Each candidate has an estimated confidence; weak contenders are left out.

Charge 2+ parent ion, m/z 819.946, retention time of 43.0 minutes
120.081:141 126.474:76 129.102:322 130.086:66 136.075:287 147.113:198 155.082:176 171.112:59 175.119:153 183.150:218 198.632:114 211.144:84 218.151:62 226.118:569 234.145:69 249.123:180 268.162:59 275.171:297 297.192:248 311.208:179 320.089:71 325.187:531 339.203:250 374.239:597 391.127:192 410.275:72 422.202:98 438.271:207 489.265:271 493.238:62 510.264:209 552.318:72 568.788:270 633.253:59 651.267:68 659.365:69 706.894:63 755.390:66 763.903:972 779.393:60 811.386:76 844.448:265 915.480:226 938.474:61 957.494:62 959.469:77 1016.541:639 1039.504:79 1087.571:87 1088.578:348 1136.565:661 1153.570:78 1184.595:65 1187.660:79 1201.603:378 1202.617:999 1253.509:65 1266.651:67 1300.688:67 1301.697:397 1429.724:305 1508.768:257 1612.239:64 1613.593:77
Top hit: IPGAVNATANAAVDVGAK [near certain]
PTMs: none
Elemental formula: C70H119N21O24
Calculated mass: 1637.8737 Da
Cleavages seen: 14 of 17
Order not fixed by the main ion series: I1-P2, N10-A11, A12-V13
Peak labels: 129.102 y1-H2O, 130.086 y1-NH3, 147.113 y1, 183.150 a2, 211.144 b2, 218.151 y2, 226.118 int. PGA, 268.162 b3, 275.171 y3, 311.208 a4, 325.187 int. PGAV, 339.203 b4, 374.239 y4, 410.275 a5, 438.271 b5, 489.265 y5, 510.264 int. PGAVNA, 552.318 b6, 659.365 y7, 844.448 y9, 915.480 y10, 1016.541 y11, 1087.571 y12, 1184.595 y13-NH3, 1201.603 y13, 1300.688 y14, 1508.768 y17-NH3

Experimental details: Source species: Sordaria macrospora. Sample conditions: strain: R19027 (wild type); genotype: wild type; genome: PRJNA391581; material: mycelium; time: 7 days; medium: BMM liquid medium; method: trypsin digestion, pH 8. The sample was digested using trypsin.